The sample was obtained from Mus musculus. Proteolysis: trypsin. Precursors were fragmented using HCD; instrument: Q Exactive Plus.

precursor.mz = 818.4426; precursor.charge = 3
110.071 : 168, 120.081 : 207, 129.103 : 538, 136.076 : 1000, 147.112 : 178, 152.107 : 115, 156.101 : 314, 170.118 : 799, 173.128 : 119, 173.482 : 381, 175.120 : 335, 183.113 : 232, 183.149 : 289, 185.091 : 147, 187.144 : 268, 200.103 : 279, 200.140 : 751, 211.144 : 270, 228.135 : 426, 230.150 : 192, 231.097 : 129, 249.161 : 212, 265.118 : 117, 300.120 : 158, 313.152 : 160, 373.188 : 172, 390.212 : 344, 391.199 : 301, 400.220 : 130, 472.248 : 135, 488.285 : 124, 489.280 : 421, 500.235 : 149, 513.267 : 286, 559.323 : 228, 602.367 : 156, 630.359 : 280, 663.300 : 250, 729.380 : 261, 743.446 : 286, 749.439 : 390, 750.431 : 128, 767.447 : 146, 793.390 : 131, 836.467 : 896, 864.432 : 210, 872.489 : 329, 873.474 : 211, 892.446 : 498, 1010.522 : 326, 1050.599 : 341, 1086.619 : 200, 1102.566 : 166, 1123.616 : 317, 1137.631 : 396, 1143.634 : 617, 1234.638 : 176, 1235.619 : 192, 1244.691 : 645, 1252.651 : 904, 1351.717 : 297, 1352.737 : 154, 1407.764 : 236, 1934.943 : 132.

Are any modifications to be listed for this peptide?
Yes, the peptide is modified: hydroxyisobutyrylation on K14.

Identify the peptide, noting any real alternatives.
TKPDSSIYPLVDSK[hydroxyisobutyryl]SFLVQSR (confidence 0.90)

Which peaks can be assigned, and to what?
136.076 Y immonium
1252.651 y(10)
836.467 y(7)
892.446 b(8)
489.280 y(4)
1137.631 y(9)
749.439 y(6)
390.212 y(3)
1050.599 y(8)
175.120 y(1)
1351.717 y(11)
729.380 b(7)
663.300 PDSSIY internal
120.081 F immonium
230.150 b(2)
1234.638 y(10)-H2O
373.188 y(3)-NH3
300.120 PDS internal
602.367 y(5)
500.235 PDSSI internal
488.285 FLVQ internal

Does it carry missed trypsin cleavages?
No.

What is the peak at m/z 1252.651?
The m/z 1252.651 peak is y(10), meaning the last 10 residues (DSKSFLVQSR), charge 1+.